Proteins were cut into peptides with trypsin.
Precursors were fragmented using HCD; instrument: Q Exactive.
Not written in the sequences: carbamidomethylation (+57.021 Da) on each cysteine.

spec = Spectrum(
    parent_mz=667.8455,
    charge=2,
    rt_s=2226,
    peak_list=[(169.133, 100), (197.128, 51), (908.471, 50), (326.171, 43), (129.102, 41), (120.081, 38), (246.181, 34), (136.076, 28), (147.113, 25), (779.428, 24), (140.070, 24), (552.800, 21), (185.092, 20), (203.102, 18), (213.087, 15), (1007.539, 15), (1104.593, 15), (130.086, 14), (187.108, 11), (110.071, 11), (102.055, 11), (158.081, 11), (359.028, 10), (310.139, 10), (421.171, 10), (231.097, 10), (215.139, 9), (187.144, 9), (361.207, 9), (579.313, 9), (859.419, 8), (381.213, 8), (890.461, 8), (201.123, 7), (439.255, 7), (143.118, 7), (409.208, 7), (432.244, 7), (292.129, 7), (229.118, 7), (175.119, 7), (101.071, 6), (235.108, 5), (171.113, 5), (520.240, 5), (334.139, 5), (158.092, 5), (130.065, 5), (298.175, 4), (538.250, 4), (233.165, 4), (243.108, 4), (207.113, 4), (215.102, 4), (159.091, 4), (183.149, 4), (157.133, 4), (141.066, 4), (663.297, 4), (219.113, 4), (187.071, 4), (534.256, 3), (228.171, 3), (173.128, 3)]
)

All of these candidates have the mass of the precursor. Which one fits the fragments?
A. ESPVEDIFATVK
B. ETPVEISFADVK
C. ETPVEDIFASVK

ETPVEISFADVK, labeled B. How many b and y ions match? 2 for A, 11 for B and 8 for C.

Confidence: confident, 99%
Matched peaks: 147.113 y1; 246.181 y2; 361.207 y3; 432.244 y4; 579.313 y5; 779.428 y7; 908.471 y8; 1007.539 y9; 1104.593 y10; 552.800 y10^2; 231.097 b2; 129.102 y1-H2O; 130.086 y1-NH3; 228.171 y2-H2O; 381.213 y7-H2O^2; 890.461 y8-H2O; 213.087 b2-H2O; 310.139 b3-H2O; 409.208 b4-H2O; 538.250 b5-H2O; 102.055 a1; 203.102 a2; 169.133 internal-PV-CO; 173.128 internal-IS-CO; 187.071 internal-AD; 187.108 internal-DV-CO; 197.128 internal-PV; 201.123 internal-IS; 207.113 internal-SF-CO; 215.102 internal-DV; 219.113 internal-FA; 229.118 internal-VE; 235.108 internal-SF; 298.175 internal-TPV; 326.171 internal-PVE; 334.139 internal-FAD; 421.171 internal-SFAD; 439.255 internal-PVEI; 120.081 Imm-F